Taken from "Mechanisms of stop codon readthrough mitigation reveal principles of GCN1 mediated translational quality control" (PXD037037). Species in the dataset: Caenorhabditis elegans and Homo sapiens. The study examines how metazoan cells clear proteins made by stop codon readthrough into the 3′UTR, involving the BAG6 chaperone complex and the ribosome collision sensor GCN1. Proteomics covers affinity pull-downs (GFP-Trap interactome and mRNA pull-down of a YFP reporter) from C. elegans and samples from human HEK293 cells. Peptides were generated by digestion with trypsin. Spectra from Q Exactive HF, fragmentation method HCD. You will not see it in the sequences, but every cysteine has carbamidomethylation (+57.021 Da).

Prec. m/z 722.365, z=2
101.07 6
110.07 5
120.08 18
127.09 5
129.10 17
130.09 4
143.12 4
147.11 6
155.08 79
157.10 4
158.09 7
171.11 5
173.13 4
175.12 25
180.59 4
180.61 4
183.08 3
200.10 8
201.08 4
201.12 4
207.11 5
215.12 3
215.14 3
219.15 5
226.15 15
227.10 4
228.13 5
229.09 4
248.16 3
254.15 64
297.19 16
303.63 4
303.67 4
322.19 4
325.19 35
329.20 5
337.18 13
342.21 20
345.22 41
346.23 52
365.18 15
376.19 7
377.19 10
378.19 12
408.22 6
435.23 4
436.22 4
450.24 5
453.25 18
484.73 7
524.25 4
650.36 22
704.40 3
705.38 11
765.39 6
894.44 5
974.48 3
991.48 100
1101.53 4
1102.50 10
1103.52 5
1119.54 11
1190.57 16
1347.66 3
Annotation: 101.07 Q immonium, 120.08 F immonium, 127.09 a2+, 129.10 internal GV-CO, 143.12 internal VA-CO, 155.08 b2+, 157.10 internal GV, 158.09 y1-NH3+, 171.11 internal VA, 173.13 internal TV-CO, 175.12 y1+, 200.10 internal AQ, 201.12 internal TV, 226.15 a3+, 227.10 internal PE, 228.13 internal VQ, 254.15 b3+, 297.19 a4+, 322.19 y2+, 325.19 b4+, 435.23 b5-H2O+, 436.22 b5-NH3+, 450.24 y3+, 453.25 b5+, 650.36 y5+, 765.39 y6+, 894.44 y7+, 991.48 y8+, 1101.53 y9-H2O+, 1102.50 y9-NH3+, 1119.54 y9+, 1190.57 y10+
Candidate: PGVAQPEDTVQFR (prob. 99%)
Share of listed intensity explained: 66% | Backbone bonds with an ion: 10 of 12 | Protein match: Large ribosomal subunit protein uL23m (MRPL23, Q16540) | Protein positions: 31-43 | Species: Homo sapiens | Observed mass: 1442.715 Da | Order not shown by the fragments: P1-G2, T9-V10